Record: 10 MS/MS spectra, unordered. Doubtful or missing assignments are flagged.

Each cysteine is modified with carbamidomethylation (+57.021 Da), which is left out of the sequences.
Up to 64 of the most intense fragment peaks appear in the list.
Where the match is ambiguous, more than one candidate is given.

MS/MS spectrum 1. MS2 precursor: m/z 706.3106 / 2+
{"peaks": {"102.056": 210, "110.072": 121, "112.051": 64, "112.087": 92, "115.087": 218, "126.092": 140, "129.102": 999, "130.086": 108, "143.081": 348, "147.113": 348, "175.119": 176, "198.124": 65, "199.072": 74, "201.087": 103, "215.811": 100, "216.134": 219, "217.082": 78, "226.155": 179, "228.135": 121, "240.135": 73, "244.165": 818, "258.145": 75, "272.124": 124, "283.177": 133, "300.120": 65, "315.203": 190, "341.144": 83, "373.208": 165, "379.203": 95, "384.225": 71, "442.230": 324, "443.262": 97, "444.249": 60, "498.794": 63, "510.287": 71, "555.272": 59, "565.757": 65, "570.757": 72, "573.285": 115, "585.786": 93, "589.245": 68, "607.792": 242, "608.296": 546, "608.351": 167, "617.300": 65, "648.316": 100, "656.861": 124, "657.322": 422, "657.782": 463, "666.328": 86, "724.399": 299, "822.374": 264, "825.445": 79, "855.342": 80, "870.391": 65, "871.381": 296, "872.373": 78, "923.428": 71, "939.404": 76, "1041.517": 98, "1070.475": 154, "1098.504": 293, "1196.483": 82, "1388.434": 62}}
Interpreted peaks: y1 175.119 | y3 373.208 | y9 1196.483 | b2 216.134 | b3 379.203 | b7 872.373 | y4-H3PO4 442.230 | y9-H3PO4 1098.504 | b2-H2O 198.124 | p-H3PO4^2 657.322 | imm. R-NH3 112.087
Candidate sequences: {"KSYS(+79.97)GLRS(+79.97)PTR": "55%", "KSY(+79.97)SGLRS(+79.97)PTR": "25%", "KSYS(+79.97)GLRSPT(+79.97)R": "5%"}
Too few site-determining ions to place the modification firmly.
Species: Homo sapiens
Probable second peptide in the scan: AAESETPGKS(+79.97)PEK/2 at m/z 705.81, with b2 143.081 | y1 147.113 | b3 272.124 | b6 589.245 | y7 822.374 | y8 923.428

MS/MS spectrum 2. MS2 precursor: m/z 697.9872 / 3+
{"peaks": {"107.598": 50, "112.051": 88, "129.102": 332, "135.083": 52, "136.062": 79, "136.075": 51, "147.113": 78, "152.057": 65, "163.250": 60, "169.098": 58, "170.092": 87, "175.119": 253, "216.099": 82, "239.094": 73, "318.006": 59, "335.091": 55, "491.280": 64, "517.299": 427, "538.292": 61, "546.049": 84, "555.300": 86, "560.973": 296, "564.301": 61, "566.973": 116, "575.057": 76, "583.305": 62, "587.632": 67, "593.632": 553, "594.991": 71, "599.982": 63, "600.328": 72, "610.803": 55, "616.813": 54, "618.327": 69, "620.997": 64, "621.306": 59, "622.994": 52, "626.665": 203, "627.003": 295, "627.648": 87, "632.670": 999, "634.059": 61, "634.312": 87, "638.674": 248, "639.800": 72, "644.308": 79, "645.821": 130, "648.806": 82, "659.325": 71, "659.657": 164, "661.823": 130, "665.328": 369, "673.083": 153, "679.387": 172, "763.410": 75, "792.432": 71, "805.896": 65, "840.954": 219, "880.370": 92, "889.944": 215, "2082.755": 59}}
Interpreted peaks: no ion series assigned
Candidate sequences: unassigned

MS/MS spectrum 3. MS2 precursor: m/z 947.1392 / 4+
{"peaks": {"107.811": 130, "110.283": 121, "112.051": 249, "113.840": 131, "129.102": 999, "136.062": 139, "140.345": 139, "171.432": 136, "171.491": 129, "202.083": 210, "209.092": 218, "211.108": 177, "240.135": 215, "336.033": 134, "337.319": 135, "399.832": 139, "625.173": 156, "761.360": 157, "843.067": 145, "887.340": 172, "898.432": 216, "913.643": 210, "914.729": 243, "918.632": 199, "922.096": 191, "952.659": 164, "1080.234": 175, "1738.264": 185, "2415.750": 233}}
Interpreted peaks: no ion series assigned
Candidate sequences: unidentified

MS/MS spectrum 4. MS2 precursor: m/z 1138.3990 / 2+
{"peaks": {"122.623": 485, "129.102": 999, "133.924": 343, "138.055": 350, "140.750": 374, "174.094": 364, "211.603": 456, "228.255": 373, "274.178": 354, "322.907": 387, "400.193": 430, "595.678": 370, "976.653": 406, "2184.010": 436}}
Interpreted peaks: no ion series assigned
Candidate sequences: not identified

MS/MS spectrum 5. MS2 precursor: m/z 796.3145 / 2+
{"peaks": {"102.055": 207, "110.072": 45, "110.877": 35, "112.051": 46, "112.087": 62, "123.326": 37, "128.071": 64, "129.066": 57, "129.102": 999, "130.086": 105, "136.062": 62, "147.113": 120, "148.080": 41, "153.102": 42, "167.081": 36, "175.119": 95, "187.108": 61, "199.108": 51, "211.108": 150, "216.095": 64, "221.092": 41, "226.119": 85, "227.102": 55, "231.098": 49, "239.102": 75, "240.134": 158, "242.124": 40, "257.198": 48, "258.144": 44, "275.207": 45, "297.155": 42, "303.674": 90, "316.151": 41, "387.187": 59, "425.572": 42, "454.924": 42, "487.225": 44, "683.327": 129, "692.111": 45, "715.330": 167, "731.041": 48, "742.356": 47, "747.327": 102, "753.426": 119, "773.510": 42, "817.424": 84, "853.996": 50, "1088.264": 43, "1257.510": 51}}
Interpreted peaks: no ion series assigned
Candidate sequences: not identified

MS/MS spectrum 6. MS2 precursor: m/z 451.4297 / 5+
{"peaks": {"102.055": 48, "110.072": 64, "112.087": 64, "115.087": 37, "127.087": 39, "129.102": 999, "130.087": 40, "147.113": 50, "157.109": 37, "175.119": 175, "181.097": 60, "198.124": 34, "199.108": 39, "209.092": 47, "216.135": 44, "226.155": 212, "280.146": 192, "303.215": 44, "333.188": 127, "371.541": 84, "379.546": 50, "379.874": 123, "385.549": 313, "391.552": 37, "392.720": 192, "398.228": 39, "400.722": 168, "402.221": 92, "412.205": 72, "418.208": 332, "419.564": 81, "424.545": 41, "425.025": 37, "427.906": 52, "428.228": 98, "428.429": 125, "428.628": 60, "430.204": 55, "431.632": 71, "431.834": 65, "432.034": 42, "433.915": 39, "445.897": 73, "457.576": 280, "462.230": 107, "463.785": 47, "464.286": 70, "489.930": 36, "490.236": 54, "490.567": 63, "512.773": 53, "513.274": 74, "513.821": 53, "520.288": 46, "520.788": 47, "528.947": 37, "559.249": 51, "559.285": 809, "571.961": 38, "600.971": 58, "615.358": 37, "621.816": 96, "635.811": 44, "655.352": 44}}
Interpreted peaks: no ion series assigned
Candidate sequences: no confident match

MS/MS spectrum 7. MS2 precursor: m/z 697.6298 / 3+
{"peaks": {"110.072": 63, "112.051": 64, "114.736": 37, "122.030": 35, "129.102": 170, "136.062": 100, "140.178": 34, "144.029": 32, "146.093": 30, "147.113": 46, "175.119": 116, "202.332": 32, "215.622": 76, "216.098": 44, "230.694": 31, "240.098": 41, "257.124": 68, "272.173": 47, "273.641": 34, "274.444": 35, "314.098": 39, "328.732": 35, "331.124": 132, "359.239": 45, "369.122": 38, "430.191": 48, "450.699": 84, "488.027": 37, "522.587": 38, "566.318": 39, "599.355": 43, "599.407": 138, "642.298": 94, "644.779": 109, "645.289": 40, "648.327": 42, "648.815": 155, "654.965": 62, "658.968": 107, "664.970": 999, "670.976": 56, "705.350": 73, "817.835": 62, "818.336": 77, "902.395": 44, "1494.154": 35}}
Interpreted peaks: no ion series assigned
Candidate sequences: no peptide assigned

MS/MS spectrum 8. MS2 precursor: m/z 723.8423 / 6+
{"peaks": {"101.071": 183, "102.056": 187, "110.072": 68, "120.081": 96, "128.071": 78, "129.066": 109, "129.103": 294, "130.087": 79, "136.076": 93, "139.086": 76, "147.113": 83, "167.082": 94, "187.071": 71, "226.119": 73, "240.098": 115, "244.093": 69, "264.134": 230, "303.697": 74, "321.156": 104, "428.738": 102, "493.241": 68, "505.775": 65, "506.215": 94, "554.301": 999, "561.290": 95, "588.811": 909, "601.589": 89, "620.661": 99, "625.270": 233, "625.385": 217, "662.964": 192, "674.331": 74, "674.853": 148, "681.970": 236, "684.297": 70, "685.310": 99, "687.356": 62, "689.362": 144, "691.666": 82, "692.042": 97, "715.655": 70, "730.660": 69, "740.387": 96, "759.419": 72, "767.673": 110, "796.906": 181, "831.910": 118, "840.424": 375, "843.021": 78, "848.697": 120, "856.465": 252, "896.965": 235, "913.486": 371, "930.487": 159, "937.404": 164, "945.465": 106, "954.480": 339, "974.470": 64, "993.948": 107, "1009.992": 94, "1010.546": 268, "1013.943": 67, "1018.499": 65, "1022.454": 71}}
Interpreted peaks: no ion series assigned
Candidate sequences: unassigned

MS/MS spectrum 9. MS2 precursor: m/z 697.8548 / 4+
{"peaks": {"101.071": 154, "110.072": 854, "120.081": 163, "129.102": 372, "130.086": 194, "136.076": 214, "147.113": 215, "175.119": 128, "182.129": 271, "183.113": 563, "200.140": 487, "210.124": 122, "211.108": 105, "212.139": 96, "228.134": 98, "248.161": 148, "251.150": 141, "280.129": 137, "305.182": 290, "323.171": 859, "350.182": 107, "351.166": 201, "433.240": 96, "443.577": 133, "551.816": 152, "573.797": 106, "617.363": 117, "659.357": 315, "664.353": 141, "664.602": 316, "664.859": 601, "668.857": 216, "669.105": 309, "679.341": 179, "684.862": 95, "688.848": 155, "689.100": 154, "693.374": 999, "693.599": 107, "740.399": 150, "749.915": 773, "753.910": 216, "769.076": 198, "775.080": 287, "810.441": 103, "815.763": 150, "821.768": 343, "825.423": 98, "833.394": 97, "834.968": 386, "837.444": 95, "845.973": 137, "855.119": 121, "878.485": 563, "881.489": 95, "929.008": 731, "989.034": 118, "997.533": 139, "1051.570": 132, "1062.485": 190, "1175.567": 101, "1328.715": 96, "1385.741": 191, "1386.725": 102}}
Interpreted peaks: y1 147.113 | y2 248.161 | y3 305.182 | y4 433.240 | y6 617.363 | y10^2 551.816 | y12 1328.715 | y12^2 664.859 | y12^3 443.577 | y13 1385.741 | y13^2 693.374 | y14^2 749.915 | y16^2 834.968 | y17^2 878.485 | y18^2 929.008 | y19^2 997.533 | b2 228.134 | y1-H2O 129.102 | y1-NH3 130.086 | y13-NH3^2 684.862 | b2-H2O 210.124 | b2-NH3 211.108 | a1 101.071 | a2 200.140 | p-NH3^4 693.599 | LH internal 251.150 | imm. H 110.072 | y13 13C 1386.725
Candidate sequences: {"QVSAS(+79.97)ELHTSGILGPETLRDLAQGTK": "55%", "QVS(+79.97)ASELHTSGILGPETLRDLAQGTK": "40%"}
Too few site-determining ions to place the modification firmly.
Species: Homo sapiens

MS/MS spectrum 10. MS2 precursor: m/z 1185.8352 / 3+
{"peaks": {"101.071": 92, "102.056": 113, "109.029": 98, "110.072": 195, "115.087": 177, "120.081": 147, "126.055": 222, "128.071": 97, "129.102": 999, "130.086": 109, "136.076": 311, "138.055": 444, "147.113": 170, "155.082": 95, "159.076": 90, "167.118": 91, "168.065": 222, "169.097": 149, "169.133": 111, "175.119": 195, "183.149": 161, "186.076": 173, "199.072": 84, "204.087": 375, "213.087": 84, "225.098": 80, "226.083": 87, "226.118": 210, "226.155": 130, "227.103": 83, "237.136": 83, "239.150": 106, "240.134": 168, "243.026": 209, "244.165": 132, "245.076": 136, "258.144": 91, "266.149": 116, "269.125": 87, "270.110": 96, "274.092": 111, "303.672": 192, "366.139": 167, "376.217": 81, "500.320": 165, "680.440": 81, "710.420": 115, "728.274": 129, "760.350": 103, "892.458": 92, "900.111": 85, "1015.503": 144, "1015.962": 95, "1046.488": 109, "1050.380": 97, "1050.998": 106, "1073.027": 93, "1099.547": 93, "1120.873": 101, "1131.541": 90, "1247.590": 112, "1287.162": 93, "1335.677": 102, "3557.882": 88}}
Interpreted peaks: no ion series assigned
Candidate sequences: none found

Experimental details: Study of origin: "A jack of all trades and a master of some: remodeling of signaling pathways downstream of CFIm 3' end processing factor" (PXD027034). Origin (species): Homo sapiens. Mass spectrometer: Q Exactive HF.